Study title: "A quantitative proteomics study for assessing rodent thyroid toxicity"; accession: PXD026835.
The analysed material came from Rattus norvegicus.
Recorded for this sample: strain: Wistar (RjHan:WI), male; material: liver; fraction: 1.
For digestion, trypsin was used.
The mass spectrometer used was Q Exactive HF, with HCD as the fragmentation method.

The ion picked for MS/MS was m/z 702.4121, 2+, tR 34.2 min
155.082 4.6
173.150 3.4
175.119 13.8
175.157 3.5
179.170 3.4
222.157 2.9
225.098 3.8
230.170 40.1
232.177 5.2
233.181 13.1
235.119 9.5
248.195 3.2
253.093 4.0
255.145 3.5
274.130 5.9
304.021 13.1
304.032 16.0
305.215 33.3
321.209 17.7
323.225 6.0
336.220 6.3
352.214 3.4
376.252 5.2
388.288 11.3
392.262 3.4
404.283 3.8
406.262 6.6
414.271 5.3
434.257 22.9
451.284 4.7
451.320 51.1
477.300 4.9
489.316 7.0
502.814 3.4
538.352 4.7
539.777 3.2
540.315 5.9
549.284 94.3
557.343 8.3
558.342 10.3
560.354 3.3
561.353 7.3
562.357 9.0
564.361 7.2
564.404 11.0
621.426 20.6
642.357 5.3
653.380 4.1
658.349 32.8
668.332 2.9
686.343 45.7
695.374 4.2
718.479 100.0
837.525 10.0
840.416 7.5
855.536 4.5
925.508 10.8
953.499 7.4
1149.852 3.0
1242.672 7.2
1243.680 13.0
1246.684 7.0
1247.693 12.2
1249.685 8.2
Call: [TMTpro]-EDHPGIK[TMTpro]
Est. probability: 99%
Chemical formula: C50[13C]14H104N12[15N]4O18 | Monoisotopic mass: 1402.8066 Da | Bonds covered: 6 of 6 | From protein: Glutathione S-transferase omega-1 (Gsto1, Q9Z339) | Residues the ladder does not order: none
Peak assignments: 155.082 int PG, 225.098 int DH-CO, 235.119 int HP, 253.093 int DH, 305.215 intact tag, 406.262 a1, 434.257 b1, 451.320 y1, 549.284 b2, 564.404 y2, 621.426 y3, 658.349 a3, 668.332 b3-H2O, 686.343 b3, 718.479 y4, 840.416 b5, 855.536 y5, 925.508 a6, 953.499 b6